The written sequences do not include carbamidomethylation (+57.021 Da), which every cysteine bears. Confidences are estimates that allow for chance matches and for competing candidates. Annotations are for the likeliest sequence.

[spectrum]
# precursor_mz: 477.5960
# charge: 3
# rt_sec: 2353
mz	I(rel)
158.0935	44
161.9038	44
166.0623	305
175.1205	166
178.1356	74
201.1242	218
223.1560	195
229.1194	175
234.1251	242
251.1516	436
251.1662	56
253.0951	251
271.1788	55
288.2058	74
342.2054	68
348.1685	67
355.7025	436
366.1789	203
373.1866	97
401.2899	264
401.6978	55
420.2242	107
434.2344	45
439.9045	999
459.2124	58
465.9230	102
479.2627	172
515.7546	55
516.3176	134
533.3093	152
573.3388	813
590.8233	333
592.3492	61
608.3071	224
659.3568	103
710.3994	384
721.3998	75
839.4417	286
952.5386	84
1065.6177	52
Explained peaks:
- 175.12: y1
- 288.21: y2
- 401.29: y3
- 516.32: y4
- 573.34: y5
- 710.40: y6
- 355.70: y6(2+)
- 839.44: y7
- 420.22: y7(2+)
- 1065.62: y9
- 533.31: y9(2+)
- 590.82: y10(2+)
- 659.36: y11(2+)
- 439.90: y11(3+)
- 251.15: b2
- 366.18: b3
- 479.26: b4
- 592.35: b5
- 721.40: b6
- 515.75: b9(2+)
- 158.09: y1-NH3
- 271.18: y2-NH3
- 348.17: b3-H2O
- 223.16: a2
- 201.12: internal DL-CO
- 229.12: internal DL
- 253.10: internal HD
- 342.21: internal DLL
Plausible peptides:
* LHDLLEHGDILR	high
PTMs: none | Elemental formula: C63H103N19O19 | Calculated mass: 1429.7678 Da | Bonds covered: 11 of 11 | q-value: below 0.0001 | Protein match: Uncharacterized protein LOC113498483 isoform X4 (LOC113498483, A0A7E5W1A3) | Order not fixed by the main ion series: none

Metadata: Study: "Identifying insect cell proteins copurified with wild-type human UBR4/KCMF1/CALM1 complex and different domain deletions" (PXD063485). This sample is of Trichoplusia ni origin. Sample conditions: strain: High Five cells; material: purified recombinant human UBR4/KCMF1/CALM1 complex with copurified insect proteins; extract: HisTrap affinity and size-exclusion purification. The digesting enzyme was trypsin. The fragmentation method was HCD, and the measurements were made on Orbitrap Exploris 480.